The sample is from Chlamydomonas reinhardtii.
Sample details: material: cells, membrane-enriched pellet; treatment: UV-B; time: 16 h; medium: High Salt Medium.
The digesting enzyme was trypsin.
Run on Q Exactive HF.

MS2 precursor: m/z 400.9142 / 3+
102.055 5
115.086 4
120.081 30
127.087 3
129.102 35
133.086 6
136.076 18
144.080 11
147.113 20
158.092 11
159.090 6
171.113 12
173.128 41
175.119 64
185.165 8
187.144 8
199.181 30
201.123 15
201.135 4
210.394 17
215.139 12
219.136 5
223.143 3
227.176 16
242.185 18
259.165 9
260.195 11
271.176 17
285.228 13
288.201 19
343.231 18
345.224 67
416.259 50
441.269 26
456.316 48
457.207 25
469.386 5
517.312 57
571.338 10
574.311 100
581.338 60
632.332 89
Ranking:
* KLTLIDTAGIR, 0.99
Chemical formula: C53H97N15O16
Matched intensity: 52%
Backbone bonds with an ion: 9 of 10
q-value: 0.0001
Protein: GTPase Der (CHLRE_16g658450v5, A0A2K3CTD6)
Neutral mass: 1199.721 Da
Residues the ladder does not order: K1-L2
Interpreted peaks: 158.09 -> y1-NH3; 171.11 -> int(GI); 175.12 -> y1; 187.14 -> int(LT-CO); 199.18 -> int(LI-CO); 215.14 -> int(LT); 227.18 -> int(LI); 242.19 -> b2; 271.18 -> y2-NH3; 288.20 -> y2; 343.23 -> b3; 345.22 -> y3; 416.26 -> y4; 456.32 -> b4; 517.31 -> y5; 632.33 -> y6